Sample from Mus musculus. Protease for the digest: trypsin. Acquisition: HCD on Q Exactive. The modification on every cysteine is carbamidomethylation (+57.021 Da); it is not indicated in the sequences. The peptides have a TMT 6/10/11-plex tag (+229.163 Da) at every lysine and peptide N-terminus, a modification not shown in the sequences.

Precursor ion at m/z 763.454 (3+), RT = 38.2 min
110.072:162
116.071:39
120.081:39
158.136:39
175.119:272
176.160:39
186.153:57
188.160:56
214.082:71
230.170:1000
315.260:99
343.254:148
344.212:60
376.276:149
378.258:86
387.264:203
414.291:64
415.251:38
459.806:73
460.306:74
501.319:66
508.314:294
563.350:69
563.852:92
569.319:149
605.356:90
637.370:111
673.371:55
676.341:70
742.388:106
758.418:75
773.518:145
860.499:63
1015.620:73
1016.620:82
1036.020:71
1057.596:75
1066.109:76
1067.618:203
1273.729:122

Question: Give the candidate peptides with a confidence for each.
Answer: IAEKDEEIEQLKR
Reliability: almost certain

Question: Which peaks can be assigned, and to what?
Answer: whole tag 230.170, b5²⁺ 508.314, y1 175.119, y4²⁺ 387.264, b1 343.254, y4 773.518, y8²⁺ 637.370, a1 315.260, b5+i 1016.620, b9²⁺ 758.418, b5 1015.620, b2 414.291, internal AEKD 673.371

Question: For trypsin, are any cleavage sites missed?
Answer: 2 (after K4 and K12).

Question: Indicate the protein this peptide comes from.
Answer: Myosin-3 (Myh3, P13541), residues 1577 to 1589.

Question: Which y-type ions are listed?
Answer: y1, y4 and y8.

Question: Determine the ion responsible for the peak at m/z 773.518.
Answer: m/z 773.518 corresponds to y4, i.e. the last 4 residues (QLKR), charge 1+.